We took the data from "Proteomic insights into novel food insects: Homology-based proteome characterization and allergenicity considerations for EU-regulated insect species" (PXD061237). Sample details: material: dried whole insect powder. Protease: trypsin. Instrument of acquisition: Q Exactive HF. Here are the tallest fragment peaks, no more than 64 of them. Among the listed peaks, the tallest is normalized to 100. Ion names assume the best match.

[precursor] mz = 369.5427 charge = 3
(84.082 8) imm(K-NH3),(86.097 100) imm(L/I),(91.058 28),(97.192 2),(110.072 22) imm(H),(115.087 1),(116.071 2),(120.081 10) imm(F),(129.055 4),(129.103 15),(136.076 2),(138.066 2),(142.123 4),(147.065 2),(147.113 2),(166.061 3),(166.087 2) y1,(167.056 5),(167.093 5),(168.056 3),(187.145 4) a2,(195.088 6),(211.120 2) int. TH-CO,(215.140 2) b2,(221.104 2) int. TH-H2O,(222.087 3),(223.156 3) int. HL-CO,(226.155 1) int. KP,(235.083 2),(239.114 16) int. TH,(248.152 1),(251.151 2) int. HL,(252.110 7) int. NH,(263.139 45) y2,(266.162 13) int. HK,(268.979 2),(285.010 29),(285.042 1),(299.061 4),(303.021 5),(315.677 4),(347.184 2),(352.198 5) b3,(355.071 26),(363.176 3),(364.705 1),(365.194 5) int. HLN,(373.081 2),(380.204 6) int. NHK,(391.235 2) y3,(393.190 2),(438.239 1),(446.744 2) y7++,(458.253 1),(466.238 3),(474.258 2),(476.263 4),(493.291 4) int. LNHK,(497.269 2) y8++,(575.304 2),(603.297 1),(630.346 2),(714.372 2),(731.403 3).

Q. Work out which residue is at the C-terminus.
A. Phenylalanine [F].

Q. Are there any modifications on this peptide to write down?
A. No, none to report.

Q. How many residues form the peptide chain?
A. 9 residues long.

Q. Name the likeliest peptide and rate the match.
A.
#1 ITHLNHKPF (secure, 98%)